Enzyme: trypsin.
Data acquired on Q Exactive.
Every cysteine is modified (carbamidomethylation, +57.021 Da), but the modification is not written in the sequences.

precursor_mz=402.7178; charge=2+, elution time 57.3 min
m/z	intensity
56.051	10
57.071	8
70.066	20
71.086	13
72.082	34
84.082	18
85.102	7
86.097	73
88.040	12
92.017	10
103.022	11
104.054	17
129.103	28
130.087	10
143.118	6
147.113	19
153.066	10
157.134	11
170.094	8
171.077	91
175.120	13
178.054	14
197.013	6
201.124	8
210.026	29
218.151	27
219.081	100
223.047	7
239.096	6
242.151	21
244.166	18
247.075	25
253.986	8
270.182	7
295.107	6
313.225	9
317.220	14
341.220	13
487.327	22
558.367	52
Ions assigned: 72.082 [imm(V)], 84.082 [imm(K-NH3)], 86.097 [imm(L/I)], 88.040 [a1], 104.054 [imm(M)], 129.103 [y1-H2O], 130.087 [y1-NH3], 147.113 [y1], 201.124 [y2-NH3], 218.151 [y2], 219.081 [a2], 242.151 [AGL internal], 244.166 [y5²⁺], 247.075 [b2], 270.182 [GLV internal], 317.220 [y3], 341.220 [AGLV internal], 487.327 [y5], 558.367 [y6]
Peptide call: DMAGLVAK
Reliability: near certain
PTMs: none; Calculated mass: 803.4211 Da; Error: -0.1 ppm